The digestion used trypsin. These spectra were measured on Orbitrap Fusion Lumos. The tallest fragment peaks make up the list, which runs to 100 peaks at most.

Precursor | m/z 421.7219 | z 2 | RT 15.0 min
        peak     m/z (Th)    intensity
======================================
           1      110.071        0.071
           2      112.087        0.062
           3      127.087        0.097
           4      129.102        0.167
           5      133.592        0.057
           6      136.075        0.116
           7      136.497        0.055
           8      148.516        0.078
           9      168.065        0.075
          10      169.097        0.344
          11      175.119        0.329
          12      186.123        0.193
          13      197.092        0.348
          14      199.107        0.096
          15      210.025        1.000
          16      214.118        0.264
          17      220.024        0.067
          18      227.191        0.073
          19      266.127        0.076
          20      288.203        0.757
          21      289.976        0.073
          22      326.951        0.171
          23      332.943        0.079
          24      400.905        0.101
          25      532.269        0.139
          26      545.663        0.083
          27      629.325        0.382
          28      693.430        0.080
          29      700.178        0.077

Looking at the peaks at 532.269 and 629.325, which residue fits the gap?
Taking the difference yields 97.056, in agreement with proline (P), residue mass 97.053.

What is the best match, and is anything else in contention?
VNPEDLR
Posterior probability: 95%
Also possible: -

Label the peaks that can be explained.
{"imm(R-NH3)": 112.087, "y1": 175.119, "a2": 186.123, "b2-NH3": 197.092, "b2": 214.118, "y2": 288.203, "y4": 532.269, "y5": 629.325}

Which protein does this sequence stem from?
Sister chromatid cohesion protein DCC1 (dscc1, Q6GMB0), residues 17 to 23.

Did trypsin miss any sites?
Zero missed sites.